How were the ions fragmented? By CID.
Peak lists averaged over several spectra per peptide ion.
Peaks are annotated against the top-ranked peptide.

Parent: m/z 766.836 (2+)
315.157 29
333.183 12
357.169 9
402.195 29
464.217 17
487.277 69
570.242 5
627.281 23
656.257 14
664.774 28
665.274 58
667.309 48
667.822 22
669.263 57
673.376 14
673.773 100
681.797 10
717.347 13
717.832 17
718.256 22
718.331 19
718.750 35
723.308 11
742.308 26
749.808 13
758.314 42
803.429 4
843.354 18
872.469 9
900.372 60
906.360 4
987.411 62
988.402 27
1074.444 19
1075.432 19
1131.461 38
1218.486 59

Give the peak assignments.
ion	m/z
y13^2+	673.77
y9	987.41
y8	900.37
y12	1218.49
p-NH3^2+	758.31
y11	1131.46
b3	315.16
b4	402.20
y13-H2O^2+	664.77
y9 isotope	988.40
y6	742.31
y5	627.28
y10 isotope	1075.43
y10	1074.44
y7	843.35
y4	464.22
y3	333.18
y14^2+	723.31
b10	906.36

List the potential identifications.
SVQSGSSGTDYMASR
Confidence: secure, 99%

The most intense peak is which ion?
m/z: 673.773 | Ion: y13^2+ | Description: the last 13 residues (QSGSSGTDYMASR), charge 2+

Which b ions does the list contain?
b3, b4 and b10.